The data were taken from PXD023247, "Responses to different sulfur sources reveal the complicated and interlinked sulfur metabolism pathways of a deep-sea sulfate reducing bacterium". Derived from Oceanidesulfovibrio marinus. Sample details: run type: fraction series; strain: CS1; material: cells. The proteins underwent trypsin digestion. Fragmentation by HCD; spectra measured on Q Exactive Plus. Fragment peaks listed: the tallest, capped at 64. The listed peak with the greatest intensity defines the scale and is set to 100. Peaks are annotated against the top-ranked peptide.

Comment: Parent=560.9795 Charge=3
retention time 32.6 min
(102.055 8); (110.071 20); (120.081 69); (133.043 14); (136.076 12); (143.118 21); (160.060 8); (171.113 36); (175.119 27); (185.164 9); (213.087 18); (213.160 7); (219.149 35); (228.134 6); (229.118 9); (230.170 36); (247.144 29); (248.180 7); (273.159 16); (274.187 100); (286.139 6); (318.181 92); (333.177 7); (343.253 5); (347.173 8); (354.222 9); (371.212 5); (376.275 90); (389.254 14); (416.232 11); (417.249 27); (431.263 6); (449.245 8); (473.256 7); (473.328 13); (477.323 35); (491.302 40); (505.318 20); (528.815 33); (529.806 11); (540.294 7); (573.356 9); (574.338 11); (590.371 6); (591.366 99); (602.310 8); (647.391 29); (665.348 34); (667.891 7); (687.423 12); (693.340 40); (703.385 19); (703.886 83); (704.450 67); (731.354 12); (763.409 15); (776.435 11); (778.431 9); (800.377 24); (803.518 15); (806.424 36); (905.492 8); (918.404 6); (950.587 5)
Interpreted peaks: [(376.275, "y1+ +K[TMT6plex]"), (491.302, "y2+ +D"), (590.371, "y3+ +V"), (647.391, "y4+ +G"), (776.435, "y5+ +E"), (473.256, "b2+ +[TMT6plex]-DQ"), (693.340, "b4+ +YG"), (806.424, "b5+ +I"), (905.492, "b6+ +V"), (665.348, "a4+"), (778.431, "a5+"), (102.055, "immonium E"), (136.076, "immonium Y"), (230.170, "cleaved tag")]
Interpretation: [TMT6plex]-DQYGIVEGVDK[TMT6plex] (99%)
PTMs: a TMT 6/10/11-plex tag on the N-terminus and a TMT 6/10/11-plex tag on K11
Chemical formula: C69[13C]8H123N15[15N]2O24
Precursor error: +1.8 ppm
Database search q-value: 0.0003
From protein: NADH-quinone oxidoreductase subunit B (nuoB, A0A6P1ZN19)
Observed mass: 1679.917 Da
Residues the ladder does not order: D1-Q2, Y3-G4